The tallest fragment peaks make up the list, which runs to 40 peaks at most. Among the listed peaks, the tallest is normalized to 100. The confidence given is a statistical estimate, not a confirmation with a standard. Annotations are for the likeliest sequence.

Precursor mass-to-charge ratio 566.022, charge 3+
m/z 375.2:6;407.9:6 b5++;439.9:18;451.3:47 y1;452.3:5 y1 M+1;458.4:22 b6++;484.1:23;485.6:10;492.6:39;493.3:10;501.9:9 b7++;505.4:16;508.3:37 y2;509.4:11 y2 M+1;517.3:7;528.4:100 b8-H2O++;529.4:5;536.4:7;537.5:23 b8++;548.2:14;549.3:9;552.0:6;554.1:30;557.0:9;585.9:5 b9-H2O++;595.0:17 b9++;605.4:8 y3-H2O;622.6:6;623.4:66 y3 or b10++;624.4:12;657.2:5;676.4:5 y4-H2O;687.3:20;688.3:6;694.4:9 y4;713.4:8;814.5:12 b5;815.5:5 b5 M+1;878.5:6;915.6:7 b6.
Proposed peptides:
1. (+304.21)-LLLGLTSADGK(+304.21) | confident
Modifications: a TMTpro tag on the N-terminus and a TMTpro tag on K11 | Bonds covered: 6 of 10 | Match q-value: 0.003 | Source protein: C-myc promoter-binding protein (DENND4A, Q7Z401) | Protein positions: 290-300 | Order taken from the database: L1-L5

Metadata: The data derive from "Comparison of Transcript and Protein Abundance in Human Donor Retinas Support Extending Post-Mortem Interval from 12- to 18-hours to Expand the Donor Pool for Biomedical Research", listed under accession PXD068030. Biological source: Homo sapiens. Sample details: material: retina (macular punch inferior to fovea); mixed in multiplex: post-mortem interval 12 h and 18 h, 7 donors; fraction: high pH fraction 35% acetonitrile. Digest: trypsin. MS instrument: Orbitrap Eclipse | fragmentation: CID. Fragment m/z values are accurate only to about 0.5.